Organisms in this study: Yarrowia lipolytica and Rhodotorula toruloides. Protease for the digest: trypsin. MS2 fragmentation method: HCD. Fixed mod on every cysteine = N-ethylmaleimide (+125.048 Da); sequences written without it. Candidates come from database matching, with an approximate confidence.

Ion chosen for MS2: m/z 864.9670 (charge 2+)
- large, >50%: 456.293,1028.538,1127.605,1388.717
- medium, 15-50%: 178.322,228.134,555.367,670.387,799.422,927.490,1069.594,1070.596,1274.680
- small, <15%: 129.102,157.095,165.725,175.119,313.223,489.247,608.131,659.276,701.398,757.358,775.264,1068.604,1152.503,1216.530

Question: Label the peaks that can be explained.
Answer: 175.119 [y1], 456.293 [y4], 555.367 [y5], 670.387 [y6], 799.422 [y7], 927.490 [y8], 1028.538 [y9], 1127.605 [y10], 1274.680 [y11], 1388.717 [y12], 157.095 [b2], 228.134 [b3], 701.398 [b7], 129.102 [a2]

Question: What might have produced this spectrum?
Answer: GVAINFVTQEDVPALR
Certainty: 0.99

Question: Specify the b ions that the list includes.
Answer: b2, b3 and b7.

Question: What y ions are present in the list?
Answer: y1, y4, y5, y6, y7, y8, y9, y10, y11 and y12.

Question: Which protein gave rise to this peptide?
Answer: ATP-dependent RNA helicase eIF4A (RHTO0S_18e01772g, A0A061BKP0, Rhodotorula toruloides), residues 380 to 395; number of other genes with the same peptide: 2.